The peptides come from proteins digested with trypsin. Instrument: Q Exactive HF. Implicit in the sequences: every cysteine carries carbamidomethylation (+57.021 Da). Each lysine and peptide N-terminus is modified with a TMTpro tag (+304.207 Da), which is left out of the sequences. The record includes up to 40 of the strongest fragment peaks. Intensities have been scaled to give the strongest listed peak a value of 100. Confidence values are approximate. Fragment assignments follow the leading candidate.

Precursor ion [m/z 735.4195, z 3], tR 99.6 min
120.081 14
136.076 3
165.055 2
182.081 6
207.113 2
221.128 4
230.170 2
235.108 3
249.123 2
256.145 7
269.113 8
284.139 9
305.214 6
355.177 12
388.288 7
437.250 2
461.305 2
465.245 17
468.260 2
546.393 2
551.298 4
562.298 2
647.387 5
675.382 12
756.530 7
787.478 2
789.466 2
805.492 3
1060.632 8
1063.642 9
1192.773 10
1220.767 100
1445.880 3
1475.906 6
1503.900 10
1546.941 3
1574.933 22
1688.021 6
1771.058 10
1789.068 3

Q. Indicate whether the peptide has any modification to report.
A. No modifications to list.

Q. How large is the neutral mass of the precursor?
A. Computed: 2203.237 Da. Method: (m/z − 1.00728) × 3.

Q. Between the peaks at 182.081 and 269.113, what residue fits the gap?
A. A difference of 87.032 is observed; it matches serine (S), residue mass 87.032.

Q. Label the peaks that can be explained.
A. 182.08: y1, 269.11: y2, 465.25: b1, 562.30: b2, 675.38: b3, 1220.77: b5, 1503.90: b7, 1574.93: b8, 1688.02: b9, 1789.07: b10, 1771.06: b10-H2O, 437.25: a1, 647.39: a3, 1192.77: a5, 1475.91: a7, 1546.94: a8, 207.11: int(FS-CO), 221.13: int(TF-CO), 235.11: int(FS), 249.12: int(TF), 256.15: int(PW-CO), 284.14: int(PW), 355.18: int(PWA), 468.26: int(PWAL), 546.39: int(LK), 756.53: int(PLLK), 787.48: int(KPWA), 120.08: imm(F), 136.08: imm(Y), 305.21: intact tag

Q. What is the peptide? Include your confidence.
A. CPLLKPWALTFSY
Assignment confidence: almost certain, 99%

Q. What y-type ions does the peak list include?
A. y1 and y2.

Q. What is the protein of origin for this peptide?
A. Fructose-bisphosphate aldolase A (Aldoa, P05065), residues 290 to 302; number of other genes with the same peptide: 1.

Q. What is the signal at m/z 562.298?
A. The m/z 562.298 peak is b2, meaning the first 2 residues (CP), charge 1+.

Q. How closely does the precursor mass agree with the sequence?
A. From the calculated m/z, 735.4193, an error of +0.3 ppm follows.